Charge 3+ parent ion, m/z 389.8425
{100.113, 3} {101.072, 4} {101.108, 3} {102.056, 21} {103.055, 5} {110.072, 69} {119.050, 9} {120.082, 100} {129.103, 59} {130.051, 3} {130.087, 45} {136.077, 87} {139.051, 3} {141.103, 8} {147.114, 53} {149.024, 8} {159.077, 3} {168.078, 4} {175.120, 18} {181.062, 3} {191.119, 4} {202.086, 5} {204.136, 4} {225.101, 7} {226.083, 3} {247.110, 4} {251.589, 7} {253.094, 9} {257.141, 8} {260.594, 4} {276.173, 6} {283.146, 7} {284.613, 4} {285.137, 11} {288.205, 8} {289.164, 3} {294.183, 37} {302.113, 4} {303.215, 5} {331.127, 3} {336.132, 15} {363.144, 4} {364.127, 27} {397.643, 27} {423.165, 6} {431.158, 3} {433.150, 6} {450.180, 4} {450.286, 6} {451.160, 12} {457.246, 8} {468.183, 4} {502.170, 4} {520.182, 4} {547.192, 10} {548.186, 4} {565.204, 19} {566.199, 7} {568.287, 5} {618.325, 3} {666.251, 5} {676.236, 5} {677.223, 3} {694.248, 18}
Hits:
1) QDHSNEYFK 0.99
Modifications: none; Precursor mass error: +5.5 ppm; Source protein: Erp5p (ERP5, A0A1D8PF48)
Assignments: a1 (101.07), immonium K (101.11), immonium E (102.06), immonium H (110.07), immonium F (120.08), y1-H2O (129.10), y1-NH3 (130.09), immonium Y (136.08), y1 (147.11), b2-H2O (226.08), DH internal (253.09), y2-H2O (276.17), y4-NH3 2+ (285.14), y2 (294.18), SNE internal (331.13), b3-H2O (363.14), b3-NH3 (364.13), b4-H2O (450.18), b4-NH3 (451.16), y3 (457.25), b4 (468.18), b5-NH3 (565.20), y4-H2O (568.29), b6-NH3 (694.25)

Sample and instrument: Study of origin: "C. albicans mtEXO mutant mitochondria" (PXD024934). Species of origin: Candida albicans. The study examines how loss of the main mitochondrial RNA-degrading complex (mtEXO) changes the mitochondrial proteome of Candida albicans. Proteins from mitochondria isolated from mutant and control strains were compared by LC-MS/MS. Sample conditions: material: isolated mitochondria; extract: FASP trypsin digest. Proteins were cut into peptides with trypsin. Tandem mass spectra were obtained on LTQ Orbitrap Elite by means of HCD fragmentation.